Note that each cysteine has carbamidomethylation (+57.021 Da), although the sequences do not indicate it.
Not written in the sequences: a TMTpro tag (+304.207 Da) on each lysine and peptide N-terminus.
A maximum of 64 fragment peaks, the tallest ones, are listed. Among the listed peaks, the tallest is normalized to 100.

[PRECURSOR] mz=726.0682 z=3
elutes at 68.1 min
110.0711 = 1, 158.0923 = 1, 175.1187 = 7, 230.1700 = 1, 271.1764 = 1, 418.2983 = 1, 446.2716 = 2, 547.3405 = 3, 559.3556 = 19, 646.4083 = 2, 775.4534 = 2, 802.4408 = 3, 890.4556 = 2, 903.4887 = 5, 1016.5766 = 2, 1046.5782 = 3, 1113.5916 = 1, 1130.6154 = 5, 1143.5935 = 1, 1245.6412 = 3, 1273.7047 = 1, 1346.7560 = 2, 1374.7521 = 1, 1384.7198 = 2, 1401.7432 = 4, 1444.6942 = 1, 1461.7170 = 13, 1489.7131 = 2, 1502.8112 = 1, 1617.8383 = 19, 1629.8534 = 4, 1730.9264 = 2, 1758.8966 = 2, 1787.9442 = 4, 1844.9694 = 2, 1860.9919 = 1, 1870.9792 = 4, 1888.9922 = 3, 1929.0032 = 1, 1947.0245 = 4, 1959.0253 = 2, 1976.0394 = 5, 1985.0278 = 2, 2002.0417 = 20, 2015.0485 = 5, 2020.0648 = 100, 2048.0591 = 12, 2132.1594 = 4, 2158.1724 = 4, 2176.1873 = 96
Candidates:
- LEVERDNLTQDLGTLR | 0.99
Modified residues: only the fixed ones
Precursor error: +0.4 ppm
Intensity explained: 53%
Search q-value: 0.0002
Taxon: Rattus norvegicus
Order not fixed by the main ion series: none
Annotation:
110.0711 = 1 unknown, 158.0923 = 1 y1-NH3, 175.1187 = 7 y1, 230.1700 = 1 unknown, 271.1764 = 1 y2-NH3, 418.2983 = 1 b1, 446.2716 = 2 y4, 547.3405 = 3 b2, 559.3556 = 19 y5, 646.4083 = 2 b3, 775.4534 = 2 b4, 802.4408 = 3 y7, 890.4556 = 2 unknown, 903.4887 = 5 y8, 1016.5766 = 2 y9, 1046.5782 = 3 b6, 1113.5916 = 1 y10-NH3, 1130.6154 = 5 y10, 1143.5935 = 1 b7-NH3, 1245.6412 = 3 y11, 1273.7047 = 1 b8, 1346.7560 = 2 a9, 1374.7521 = 1 b9, 1384.7198 = 2 y12-NH3, 1401.7432 = 4 y12, 1444.6942 = 1 unknown, 1461.7170 = 13 unknown, 1489.7131 = 2 unknown, 1502.8112 = 1 b10, 1617.8383 = 19 b11, 1629.8534 = 4 y14, 1730.9264 = 2 b12, 1758.8966 = 2 y15, 1787.9442 = 4 b13, 1844.9694 = 2 unknown, 1860.9919 = 1 a14, 1870.9792 = 4 b14-H2O, 1888.9922 = 3 b14, 1929.0032 = 1 unknown, 1947.0245 = 4 unknown, 1959.0253 = 2 unknown, 1976.0394 = 5 unknown, 1985.0278 = 2 unknown, 2002.0417 = 20 unknown, 2015.0485 = 5 unknown, 2020.0648 = 100 unknown, 2048.0591 = 12 unknown, 2132.1594 = 4 unknown, 2158.1724 = 4 unknown, 2176.1873 = 96 precursor

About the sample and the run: This sample is of Rattus norvegicus origin. Experimental condition: material: hippocampus; time: young adult (8 weeks old at start); tmt mix: ethanol gavage and water gavage rats; fraction: 17. Proteins were proteolysed with trypsin. Instrument for these spectra: Q Exactive HF.